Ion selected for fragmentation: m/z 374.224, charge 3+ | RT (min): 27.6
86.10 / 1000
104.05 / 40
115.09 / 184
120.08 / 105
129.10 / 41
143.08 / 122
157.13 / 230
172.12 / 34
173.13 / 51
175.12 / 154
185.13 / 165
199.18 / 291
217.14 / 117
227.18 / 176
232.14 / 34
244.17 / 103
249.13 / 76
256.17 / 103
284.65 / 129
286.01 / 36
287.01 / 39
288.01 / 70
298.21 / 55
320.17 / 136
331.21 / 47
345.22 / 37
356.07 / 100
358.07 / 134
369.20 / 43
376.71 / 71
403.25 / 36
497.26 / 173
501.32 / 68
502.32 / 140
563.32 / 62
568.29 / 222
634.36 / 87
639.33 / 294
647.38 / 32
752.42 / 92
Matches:
1. AAILLAAGAHGR - 99%
PTMs: none
Theoretical neutral mass: 1119.6513 Da
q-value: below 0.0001
Protein: Citrate lyase beta chain (PRO-3S)-CITE (CITRASE) (CITRATASE) (CITRITASE) (CITRIDESMOLASE) (CITRASE ALDOLASE) (citE, Q0RL44)
Labelled peaks: 86.10 -> immonium L/I, 115.09 -> a2, 143.08 -> b2, 157.13 -> internal AI-CO, 175.12 -> y1, 185.13 -> internal AI, 199.18 -> internal IL-CO, 227.18 -> internal IL, 232.14 -> y2, 249.13 -> y5++, 256.17 -> b3, 284.65 -> y6++, 298.21 -> internal AIL, 320.17 -> y7++, 369.20 -> y3, 376.71 -> y8++, 497.26 -> y5, 568.29 -> y6, 639.33 -> y7, 752.42 -> y8

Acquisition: The sample was sourced from Frankia alni ACN14a. The enzyme used for digestion was trypsin. Analysis was carried out on Q Exactive.